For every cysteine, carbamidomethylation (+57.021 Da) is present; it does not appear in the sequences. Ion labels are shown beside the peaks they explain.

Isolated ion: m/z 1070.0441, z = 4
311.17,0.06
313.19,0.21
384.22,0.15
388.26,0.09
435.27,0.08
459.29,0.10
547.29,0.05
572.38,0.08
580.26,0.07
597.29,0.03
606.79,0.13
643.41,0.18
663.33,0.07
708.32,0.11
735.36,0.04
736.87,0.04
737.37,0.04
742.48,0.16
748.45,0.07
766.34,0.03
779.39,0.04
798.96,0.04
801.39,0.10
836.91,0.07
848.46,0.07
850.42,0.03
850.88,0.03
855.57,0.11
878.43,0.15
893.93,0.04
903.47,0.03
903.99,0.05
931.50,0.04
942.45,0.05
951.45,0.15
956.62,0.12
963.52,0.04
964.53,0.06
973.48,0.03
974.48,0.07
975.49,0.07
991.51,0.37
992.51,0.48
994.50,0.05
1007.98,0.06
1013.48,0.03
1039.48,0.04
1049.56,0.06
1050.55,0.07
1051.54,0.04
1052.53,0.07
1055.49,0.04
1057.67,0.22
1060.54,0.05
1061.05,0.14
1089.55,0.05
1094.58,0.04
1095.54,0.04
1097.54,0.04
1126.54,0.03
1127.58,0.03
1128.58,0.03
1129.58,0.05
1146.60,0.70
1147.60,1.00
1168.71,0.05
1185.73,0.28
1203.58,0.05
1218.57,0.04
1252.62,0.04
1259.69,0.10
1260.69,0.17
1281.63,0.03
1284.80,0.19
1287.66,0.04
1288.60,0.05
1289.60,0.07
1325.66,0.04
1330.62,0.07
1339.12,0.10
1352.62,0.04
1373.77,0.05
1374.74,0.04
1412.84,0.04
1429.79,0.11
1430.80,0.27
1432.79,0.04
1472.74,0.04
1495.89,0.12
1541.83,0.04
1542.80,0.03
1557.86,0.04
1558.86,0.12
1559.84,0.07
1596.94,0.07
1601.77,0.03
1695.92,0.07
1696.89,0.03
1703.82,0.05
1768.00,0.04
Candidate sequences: no peptide assigned
Measured neutral mass: 4276.147 Da

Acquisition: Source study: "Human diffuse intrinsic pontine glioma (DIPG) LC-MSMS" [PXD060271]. Species: Homo sapiens. The peptides come from proteins digested with trypsin. Acquisition details: instrument Q Exactive HF, fragmentation HCD.